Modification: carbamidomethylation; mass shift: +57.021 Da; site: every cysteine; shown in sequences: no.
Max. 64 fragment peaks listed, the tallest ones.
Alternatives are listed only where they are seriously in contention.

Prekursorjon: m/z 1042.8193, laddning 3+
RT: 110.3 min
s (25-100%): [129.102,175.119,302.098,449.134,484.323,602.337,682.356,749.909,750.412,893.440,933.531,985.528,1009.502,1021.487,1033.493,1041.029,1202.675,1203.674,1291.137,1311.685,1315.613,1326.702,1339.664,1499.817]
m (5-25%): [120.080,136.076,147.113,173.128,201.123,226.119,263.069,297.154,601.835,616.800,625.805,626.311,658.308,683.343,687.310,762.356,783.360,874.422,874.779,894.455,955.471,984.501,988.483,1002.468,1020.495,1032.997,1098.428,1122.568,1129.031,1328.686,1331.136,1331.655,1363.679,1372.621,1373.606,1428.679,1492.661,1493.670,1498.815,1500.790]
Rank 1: ADDM(ox)PPVQGTVAEHSFLPAEQQGSEDNLK (fairly high, 90%)
Calculated monoisotopic mass: 3125.4248 Da | Precursor mass error: +3.6 ppm | Share of listed intensity explained: 30% | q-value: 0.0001 | Taxon: Homo sapiens | Neutral mass: 3125.436 Da | Order not fixed by the main ion series: A1-D3, P6-Q8, G9-F16, P18-Q22, G23-L28
Fragment annotation:
120.080 immonium F
129.102 y1-H2O
147.113 y1
302.098 b3
449.134 b4
658.308 y12++
762.356 y7
1021.487 precursor-CH4SO+++
1129.031 y21++
1291.137 y24++
1315.613 y12
1331.136 y25-NH3++
1339.664 y25++
1428.679 y13

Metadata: Species sampled: Homo sapiens. Sample conditions: strain: SUM159; material: cancer cells; resistance: MZ1-resistant; extract: total proteome. Proteins were proteolysed with trypsin. MS2 fragmentation method: HCD.